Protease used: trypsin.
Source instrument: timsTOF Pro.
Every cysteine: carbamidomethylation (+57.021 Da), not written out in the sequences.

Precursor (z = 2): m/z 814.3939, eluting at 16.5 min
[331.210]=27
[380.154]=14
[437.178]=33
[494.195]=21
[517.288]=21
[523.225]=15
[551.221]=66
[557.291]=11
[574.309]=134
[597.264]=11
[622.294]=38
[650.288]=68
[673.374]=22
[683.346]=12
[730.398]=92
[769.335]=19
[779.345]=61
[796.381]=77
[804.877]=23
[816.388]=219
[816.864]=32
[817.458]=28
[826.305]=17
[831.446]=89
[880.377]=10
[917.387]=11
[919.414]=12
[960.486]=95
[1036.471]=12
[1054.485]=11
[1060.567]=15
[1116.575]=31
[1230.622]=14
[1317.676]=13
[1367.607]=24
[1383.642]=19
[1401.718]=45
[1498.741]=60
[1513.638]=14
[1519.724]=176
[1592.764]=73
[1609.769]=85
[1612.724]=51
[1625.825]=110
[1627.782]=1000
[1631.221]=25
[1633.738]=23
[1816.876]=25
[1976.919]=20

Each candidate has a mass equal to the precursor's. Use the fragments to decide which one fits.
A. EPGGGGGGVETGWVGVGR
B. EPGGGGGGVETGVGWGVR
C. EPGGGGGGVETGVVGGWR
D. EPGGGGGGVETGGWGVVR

Answer: B
How many b and y ions match? 8 for A, 11 for B, 9 for C and 7 for D.

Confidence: near certain
Assigned peaks: {"331.210": "y3", "517.288": "y4", "574.309": "y5", "673.374": "y6", "730.398": "y7", "831.446": "y8", "960.486": "y9", "1116.575": "y11", "1230.622": "y13", "1498.741": "y17", "1054.485": "b13", "380.154": "b5-H2O", "437.178": "b6-H2O", "494.195": "b7-H2O", "551.221": "b8-H2O", "650.288": "b9-H2O", "880.377": "b11-H2O", "1036.471": "b13-H2O", "1627.782": "prec"}